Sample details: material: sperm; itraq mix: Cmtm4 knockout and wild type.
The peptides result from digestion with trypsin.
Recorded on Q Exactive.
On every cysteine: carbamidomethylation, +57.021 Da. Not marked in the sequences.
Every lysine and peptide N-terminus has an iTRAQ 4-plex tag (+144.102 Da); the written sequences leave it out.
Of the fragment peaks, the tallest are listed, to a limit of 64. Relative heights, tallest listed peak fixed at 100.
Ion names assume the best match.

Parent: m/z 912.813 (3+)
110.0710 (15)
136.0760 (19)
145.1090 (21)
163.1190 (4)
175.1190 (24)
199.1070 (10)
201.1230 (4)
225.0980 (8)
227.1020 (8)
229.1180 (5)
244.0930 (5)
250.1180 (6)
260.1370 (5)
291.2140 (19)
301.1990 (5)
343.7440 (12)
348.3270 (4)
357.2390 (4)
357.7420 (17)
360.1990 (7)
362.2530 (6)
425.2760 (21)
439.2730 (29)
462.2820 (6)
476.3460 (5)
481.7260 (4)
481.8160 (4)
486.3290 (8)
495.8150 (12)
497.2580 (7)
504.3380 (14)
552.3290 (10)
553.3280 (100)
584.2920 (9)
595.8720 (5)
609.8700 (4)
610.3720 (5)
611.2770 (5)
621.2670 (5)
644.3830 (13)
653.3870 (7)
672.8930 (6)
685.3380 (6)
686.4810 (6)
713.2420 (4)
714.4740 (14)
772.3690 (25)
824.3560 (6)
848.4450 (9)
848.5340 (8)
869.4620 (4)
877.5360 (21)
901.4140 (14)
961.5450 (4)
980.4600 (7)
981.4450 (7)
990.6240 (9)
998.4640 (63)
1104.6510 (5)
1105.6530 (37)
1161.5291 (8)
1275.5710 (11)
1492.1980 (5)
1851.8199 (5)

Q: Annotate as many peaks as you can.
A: 553.3280 b7^2, 998.4640 y9, 1105.6530 b7, 439.2730 b5^2, 772.3690 y7, 175.1190 y1, 877.5360 b5, 145.1090 intact tag, 136.0760 imm(Y), 357.7420 b4^2, 110.0710 imm(H), 504.3380 b2, 901.4140 y8, 714.4740 b4, 644.3830 b9-H2O^2, 495.8150 b6^2, 1275.5710 y11, 199.1070 int(PE-CO), 584.2920 y5, 990.6240 b6, 227.1020 int(PE), 1161.5291 y10, 486.3290 b2-H2O, 225.0980 int(SH), 981.4450 y9-NH3, 497.2580 y4, 653.3870 b9^2, 360.1990 y3, 980.4600 y9-H2O, 672.8930 b10-H2O^2, 685.3380 y6, 686.4810 a4, 229.1180 int(LD), 610.3720 b8^2+i, 301.1990 b3^2, 476.3460 a2, 201.1230 int(IS), 609.8700 b8^2

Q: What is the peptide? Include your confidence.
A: SKPLYLDISGVNYPESTSHGQR
Confidence: 99%

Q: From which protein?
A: Ppnx protein (4930519F16Rik, Q8K3S1), residues 76 to 97 (other genes whose proteins hold it: 1).

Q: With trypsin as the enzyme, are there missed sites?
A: No.

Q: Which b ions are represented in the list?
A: b2, b3, b4, b5, b6, b7, b8 and b9.